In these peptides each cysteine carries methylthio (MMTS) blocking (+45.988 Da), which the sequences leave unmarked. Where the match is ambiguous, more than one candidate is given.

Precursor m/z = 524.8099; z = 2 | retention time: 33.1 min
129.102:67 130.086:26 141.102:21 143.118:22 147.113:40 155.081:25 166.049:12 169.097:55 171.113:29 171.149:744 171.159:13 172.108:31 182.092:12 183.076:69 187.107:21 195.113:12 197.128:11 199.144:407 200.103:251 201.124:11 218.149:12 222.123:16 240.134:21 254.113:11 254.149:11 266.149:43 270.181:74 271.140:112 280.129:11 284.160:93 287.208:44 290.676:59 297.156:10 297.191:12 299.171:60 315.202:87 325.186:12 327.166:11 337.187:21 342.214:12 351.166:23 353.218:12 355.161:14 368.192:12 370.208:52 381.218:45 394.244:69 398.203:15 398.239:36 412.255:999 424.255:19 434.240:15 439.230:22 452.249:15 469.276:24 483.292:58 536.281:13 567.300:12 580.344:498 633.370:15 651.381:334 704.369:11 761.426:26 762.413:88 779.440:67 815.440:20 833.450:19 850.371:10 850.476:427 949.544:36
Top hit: VVAQAPAPPAK (0.99)
Precursor mass error: -2.3 ppm
Share of listed intensity explained: 89%
Precursor neutral mass: 1047.605 Da
Order not fixed by the main ion series: none
Marked peaks: 129.102 y1-18; 130.086 y1-17; 141.102 internal AP-28; 143.118 internal VA-28; 147.113 y1; 169.097 internal AP; 171.113 internal VA; 171.149 a2; 172.108 internal AQ-28; 195.113 internal PP; 199.144 b2; 200.103 internal AQ; 201.124 y2-17; 218.149 y2; 240.134 internal APA; 266.149 internal PAP; 270.181 b3; 271.140 internal AQA; 290.676 y6^2; 297.156 internal QAP; 297.191 y3-18; 299.171 internal VAQ; 315.202 y3; 337.187 internal APAP; 368.192 internal AQAP; 370.208 internal VAQA; 394.244 y4-18; 398.239 b4; 412.255 y4; 434.240 internal PAPPA; 452.249 b5-17; 469.276 b5; 483.292 y5; 580.344 y6; 651.381 y7; 762.413 y8-17; 779.440 y8; 833.450 y9-17; 850.476 y9; 949.544 y10

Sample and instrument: This sample is of Marchantia polymorpha origin. The digest was prepared with trypsin. Mass spectrometer Orbitrap Exploris 480, fragmentation HCD.